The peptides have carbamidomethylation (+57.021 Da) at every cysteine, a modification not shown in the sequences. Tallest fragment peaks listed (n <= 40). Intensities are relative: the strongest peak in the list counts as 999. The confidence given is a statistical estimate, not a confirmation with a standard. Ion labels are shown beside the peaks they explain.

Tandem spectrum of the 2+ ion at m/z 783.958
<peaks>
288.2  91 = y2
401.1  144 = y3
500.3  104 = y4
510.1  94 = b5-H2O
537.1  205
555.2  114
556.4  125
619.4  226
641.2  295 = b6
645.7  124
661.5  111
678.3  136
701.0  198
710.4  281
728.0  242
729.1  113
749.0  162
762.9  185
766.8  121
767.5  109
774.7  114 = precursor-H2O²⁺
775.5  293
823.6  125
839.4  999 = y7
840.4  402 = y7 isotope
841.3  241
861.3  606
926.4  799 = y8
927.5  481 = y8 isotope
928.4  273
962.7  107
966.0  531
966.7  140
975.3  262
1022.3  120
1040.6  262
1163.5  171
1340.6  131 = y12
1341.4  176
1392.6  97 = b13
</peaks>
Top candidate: LLGEDLSPELVILR
Reliability: 0.95
Alternatives: none
Modifications: none; Monoisotopic mass: 1565.9029 Da

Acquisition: Cleavage enzyme: trypsin. Precursor fragmentation: CID. Fragment masses are of low resolution, good to about 0.5 m/z.